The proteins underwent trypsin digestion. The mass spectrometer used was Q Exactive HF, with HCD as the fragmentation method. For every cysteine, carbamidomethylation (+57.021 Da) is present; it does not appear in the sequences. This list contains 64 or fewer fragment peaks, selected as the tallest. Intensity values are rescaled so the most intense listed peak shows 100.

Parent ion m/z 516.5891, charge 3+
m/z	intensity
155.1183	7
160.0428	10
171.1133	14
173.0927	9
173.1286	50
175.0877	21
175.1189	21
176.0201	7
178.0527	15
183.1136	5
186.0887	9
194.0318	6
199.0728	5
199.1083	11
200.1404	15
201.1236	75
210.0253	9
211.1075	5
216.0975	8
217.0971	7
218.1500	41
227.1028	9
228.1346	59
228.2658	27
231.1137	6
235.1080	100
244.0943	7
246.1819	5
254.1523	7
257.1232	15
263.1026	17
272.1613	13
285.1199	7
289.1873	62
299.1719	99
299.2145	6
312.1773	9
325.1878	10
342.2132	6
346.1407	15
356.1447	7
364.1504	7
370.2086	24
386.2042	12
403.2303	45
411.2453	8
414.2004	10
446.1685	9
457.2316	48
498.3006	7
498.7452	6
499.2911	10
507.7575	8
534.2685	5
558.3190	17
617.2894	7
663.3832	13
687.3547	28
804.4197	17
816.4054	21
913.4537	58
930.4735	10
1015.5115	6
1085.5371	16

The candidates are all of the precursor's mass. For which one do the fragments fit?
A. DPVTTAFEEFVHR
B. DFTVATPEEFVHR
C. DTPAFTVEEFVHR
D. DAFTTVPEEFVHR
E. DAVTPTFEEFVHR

Answer: B

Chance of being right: 0.99
Fragment assignments:
mz,ion
235.1080,a2
913.4537,y7
457.2316,y7++
687.3547,y5
175.1189,y1
816.4054,y6
558.3190,y4
263.1026,b2
1085.5371,y9
346.1407,b3-H2O
272.1613,int. TVA
312.1773,y2
507.7575,y8++
411.2453,y3
364.1504,b3
617.2894,b6-H2O
356.1447,int. PEE
254.1523,int. TVA-H2O
498.7452,y8-H2O++
534.2685,y9-H2O++